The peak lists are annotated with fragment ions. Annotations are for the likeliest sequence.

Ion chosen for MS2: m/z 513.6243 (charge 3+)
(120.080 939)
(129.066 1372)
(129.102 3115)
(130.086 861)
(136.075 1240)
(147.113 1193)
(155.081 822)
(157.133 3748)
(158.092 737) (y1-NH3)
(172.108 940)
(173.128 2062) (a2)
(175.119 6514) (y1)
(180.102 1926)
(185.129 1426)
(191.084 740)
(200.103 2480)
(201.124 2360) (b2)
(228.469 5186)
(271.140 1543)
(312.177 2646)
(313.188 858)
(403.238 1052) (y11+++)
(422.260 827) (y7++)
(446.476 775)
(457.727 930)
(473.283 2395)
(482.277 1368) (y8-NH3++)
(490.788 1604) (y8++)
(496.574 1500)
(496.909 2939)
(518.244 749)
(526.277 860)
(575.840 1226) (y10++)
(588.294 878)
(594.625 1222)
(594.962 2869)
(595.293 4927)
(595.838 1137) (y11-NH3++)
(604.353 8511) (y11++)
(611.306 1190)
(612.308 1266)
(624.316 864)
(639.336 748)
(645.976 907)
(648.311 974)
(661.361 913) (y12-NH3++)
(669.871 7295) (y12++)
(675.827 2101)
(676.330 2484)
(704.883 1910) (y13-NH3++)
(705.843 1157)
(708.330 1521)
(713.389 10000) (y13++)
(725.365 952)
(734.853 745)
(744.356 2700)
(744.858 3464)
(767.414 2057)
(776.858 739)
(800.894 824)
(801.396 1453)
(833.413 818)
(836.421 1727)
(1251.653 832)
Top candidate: LSMGGLHSSRPLKR [confident]
Formula: C65H115N23O18S | Monoisotopic mass: 1537.8511 Da | Precursor error: -0.0 ppm | Matched intensity: 37% | Bond coverage: 7 of 13 | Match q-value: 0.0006 | Order taken from the database: G5-L6, S8-K13

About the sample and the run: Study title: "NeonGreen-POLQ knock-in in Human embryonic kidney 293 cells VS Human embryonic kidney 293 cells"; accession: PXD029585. The specimen is from Homo sapiens. Conditions of this sample: strain: HEK-293T; material: nuclear extract; extract: mNeonGreen-Trap immunoprecipitation. Digestion protease: trypsin. Instrument: Orbitrap Exploris 480 (fragmentation by HCD).